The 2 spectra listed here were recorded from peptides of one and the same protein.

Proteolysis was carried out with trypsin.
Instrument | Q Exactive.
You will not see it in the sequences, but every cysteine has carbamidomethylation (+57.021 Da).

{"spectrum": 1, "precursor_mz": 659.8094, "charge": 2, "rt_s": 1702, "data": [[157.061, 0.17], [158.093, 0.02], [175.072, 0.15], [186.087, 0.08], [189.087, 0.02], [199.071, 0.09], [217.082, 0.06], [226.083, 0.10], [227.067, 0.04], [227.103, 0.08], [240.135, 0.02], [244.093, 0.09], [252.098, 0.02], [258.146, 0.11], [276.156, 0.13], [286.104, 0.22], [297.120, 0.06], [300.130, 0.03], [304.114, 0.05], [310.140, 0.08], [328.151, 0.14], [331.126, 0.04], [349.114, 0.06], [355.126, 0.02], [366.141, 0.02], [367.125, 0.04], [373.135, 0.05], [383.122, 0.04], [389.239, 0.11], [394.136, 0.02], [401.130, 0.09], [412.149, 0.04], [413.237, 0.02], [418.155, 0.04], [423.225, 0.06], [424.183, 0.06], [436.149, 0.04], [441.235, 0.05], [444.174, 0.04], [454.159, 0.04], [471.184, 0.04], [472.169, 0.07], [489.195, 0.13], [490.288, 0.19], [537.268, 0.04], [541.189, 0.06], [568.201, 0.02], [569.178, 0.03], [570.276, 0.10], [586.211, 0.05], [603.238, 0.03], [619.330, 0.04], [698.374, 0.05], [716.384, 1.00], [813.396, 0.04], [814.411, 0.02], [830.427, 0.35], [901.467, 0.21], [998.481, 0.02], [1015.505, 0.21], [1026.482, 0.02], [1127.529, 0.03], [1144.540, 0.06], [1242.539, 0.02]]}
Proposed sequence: SSENANPETIEK (almost certain)
Peak labels:
b2-H2O 157.061
int NA-CO 158.093
b2 175.072
int NA 186.087
int SE-CO 189.087
int SE-H2O 199.071
int SE 217.082
int EN-H2O 226.083
int PE 227.103
int EN 244.093
y2-H2O 258.146
y2 276.156
b3-H2O 286.104
int NAN 300.130
b3 304.114
int PET-H2O 310.140
int PET 328.151
int SEN 331.126
y3 389.239
b4-NH3 401.130
b4 418.155
int PETI 441.235
b5-H2O 471.184
b5-NH3 472.169
b5 489.195
y4 490.288
int PETIE 570.276
b6-NH3 586.211
b6 603.238
y5 619.330
y6-H2O 698.374
y6 716.384
y7-NH3 813.396
y7 830.427
y8 901.467
y9-NH3 998.481
y9 1015.505
y10-NH3 1127.529
y10 1144.540

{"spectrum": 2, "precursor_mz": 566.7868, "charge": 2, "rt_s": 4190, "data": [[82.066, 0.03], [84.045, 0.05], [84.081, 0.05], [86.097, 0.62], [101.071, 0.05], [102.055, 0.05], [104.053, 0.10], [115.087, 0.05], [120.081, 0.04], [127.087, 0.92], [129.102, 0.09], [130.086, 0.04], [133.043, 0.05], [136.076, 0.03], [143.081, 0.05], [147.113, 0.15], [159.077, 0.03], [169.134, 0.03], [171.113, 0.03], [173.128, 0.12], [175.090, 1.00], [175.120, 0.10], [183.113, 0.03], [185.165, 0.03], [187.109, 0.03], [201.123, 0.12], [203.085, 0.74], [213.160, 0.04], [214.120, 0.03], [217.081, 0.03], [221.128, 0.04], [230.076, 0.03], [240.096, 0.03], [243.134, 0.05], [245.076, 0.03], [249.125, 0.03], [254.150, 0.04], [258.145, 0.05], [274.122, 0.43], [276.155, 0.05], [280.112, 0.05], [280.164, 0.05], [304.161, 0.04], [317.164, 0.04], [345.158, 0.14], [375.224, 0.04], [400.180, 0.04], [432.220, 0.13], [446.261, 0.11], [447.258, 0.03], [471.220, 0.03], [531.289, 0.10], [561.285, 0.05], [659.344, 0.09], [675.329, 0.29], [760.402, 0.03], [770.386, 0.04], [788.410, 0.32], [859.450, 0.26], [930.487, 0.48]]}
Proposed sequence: AMAAINDAVEK (almost certain)
Peak labels:
Imm-E-H2O 84.045
Imm-K-NH3 84.081
Imm-L/I 86.097
Imm-E 102.055
Imm-M 104.053
int AA-CO 115.087
y1-H2O 129.102
y1-NH3 130.086
int AA 143.081
y1 147.113
int AV 171.113
a2 175.090
b2 203.085
int ND 230.076
y2-H2O 258.145
b3 274.122
y2 276.155
a4 317.164
b4 345.158
y3 375.224
int NDAV 400.180
y4 446.261
y5 561.285
y6 675.329
y7 788.410
y8 859.450
y9 930.487

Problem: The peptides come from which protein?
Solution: Uncharacterized protein (THAPSDRAFT_10417, B8LCK9, Thalassiosira pseudonana).

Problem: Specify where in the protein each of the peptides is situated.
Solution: SSENANPETIEK (138-149), AMAAINDAVEK (205-215).

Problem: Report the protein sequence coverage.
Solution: Residues covered: 23; residues in the protein: 219; coverage: 11%.